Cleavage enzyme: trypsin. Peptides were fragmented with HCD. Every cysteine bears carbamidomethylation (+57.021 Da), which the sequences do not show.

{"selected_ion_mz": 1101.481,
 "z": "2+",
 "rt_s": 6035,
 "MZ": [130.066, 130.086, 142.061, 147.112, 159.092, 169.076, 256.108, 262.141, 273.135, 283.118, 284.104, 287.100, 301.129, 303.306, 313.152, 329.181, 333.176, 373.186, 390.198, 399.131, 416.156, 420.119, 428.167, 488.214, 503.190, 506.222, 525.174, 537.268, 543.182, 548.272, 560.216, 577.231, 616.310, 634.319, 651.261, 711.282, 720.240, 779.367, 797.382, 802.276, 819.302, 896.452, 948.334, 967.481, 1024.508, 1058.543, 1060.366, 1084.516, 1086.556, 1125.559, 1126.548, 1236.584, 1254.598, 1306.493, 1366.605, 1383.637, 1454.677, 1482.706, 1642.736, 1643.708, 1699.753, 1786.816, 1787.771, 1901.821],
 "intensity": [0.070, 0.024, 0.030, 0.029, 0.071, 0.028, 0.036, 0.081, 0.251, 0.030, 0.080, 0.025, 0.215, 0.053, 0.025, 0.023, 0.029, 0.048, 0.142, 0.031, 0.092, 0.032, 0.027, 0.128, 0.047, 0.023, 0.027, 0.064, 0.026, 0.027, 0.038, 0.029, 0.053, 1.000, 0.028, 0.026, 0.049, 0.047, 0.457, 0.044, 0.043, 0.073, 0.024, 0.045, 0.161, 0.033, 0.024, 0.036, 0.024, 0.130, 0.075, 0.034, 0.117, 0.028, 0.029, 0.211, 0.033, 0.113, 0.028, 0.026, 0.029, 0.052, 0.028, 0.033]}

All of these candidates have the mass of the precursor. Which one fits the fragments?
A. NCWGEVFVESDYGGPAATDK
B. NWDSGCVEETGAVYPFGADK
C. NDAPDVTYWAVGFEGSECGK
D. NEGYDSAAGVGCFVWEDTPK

B
b and y ions matched: 2 for A, 25 for B, 2 for C and 2 for D.

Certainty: 99%
Assigned peaks: 130.086 = y1-NH3 | 147.112 = y1 | 159.092 = immonium W | 262.141 = y2 | 273.135 = a2 | 283.118 = b2-H2O | 284.104 = b2-NH3 | 301.129 = b2 | 329.181 = TGAV internal | 333.176 = y3 | 373.186 = PFGA internal | 390.198 = y4 | 399.131 = b3-NH3 | 416.156 = b3 | 420.119 = DSGC internal | 488.214 = PFGAD internal | 503.190 = b4 | 537.268 = y5 | 543.182 = b5-NH3 | 560.216 = b5 | 616.310 = y6-H2O | 634.319 = y6 | 720.240 = b6 | 779.367 = y7-H2O | 797.382 = y7 | 802.276 = b7-NH3 | 819.302 = b7 | 896.452 = y8 | 967.481 = y9 | 1024.508 = y10 | 1060.366 = b9-NH3 | 1125.559 = y11 | 1236.584 = y12-H2O | 1254.598 = y12 | 1306.493 = b12 | 1366.605 = y13-NH3 | 1383.637 = y13 | 1482.706 = y14 | 1642.736 = y15 | 1699.753 = y16 | 1786.816 = y17 | 1901.821 = y18